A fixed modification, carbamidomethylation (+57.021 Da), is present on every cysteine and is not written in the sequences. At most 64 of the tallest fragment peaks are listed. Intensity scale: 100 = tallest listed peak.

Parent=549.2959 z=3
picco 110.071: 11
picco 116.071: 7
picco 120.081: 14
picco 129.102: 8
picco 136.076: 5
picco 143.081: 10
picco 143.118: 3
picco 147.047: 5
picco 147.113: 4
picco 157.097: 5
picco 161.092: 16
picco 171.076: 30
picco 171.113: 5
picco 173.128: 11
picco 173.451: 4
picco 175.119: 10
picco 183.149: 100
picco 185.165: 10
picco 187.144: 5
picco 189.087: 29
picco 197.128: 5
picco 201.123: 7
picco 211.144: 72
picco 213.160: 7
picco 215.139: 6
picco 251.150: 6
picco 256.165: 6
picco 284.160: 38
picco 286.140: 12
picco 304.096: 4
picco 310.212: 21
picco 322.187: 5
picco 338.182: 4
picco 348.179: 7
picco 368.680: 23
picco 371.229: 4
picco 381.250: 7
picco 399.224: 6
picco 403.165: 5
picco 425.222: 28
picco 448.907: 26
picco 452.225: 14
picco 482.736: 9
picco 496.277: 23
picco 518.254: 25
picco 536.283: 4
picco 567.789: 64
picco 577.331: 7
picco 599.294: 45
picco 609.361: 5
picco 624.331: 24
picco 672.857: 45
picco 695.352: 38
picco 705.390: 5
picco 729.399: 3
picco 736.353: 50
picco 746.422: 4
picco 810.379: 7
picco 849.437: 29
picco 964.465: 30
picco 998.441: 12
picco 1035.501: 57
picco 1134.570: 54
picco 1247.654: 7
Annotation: {"175.119": "y1+ +R", "338.182": "y2+ +Y", "452.225": "y3+ +N", "599.294": "y4+ +F", "736.353": "y5+ +H", "368.680": "y5++", "849.437": "y6+ +I", "425.222": "y6++", "964.465": "y7+ +D", "482.736": "y7++", "1035.501": "y8+ +A", "518.254": "y8++", "1134.570": "y9+ +V", "567.789": "y9++", "1247.654": "y10+ +I", "624.331": "y10++", "672.857": "y11++ +P", "448.907": "y11+++", "729.399": "y12++ +L", "189.087": "b2+ +ST", "399.224": "b4+ +LP", "171.076": "b2-H2O+", "284.160": "b3-H2O+", "161.092": "a2+", "371.229": "a4+", "143.118": "int(VA-CO)", "171.113": "int(VA)", "183.149": "int(LP-CO)", "185.165": "int(IV-CO)", "187.144": "int(TL-CO)", "197.128": "int(TL-H2O)", "211.144": "int(LP)", "213.160": "int(IV)", "215.139": "int(TL)", "251.150": "int(IH)", "286.140": "int(VAD)", "310.212": "int(PIV)", "381.250": "int(PIVA)", "496.277": "int(PIVAD)", "609.361": "int(PIVADI)", "110.071": "immonium H", "120.081": "immonium F", "136.076": "immonium Y"}
Peptide: STLPIVADIHFNYR
P(correct): 99%
Intensity explained: 86%; Bond coverage: 12 of 13; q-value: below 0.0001; Order taken from the database: S1-T2

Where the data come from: Species listed for the study: Sulfurospirillum multivorans and Sulfurospirillum cavolei NBRC 109482. Recorded for this sample: material: cells; extract: crude extract, short SDS gel cleanup. Enzyme: trypsin. Precursors were fragmented using HCD; instrument: Orbitrap Fusion.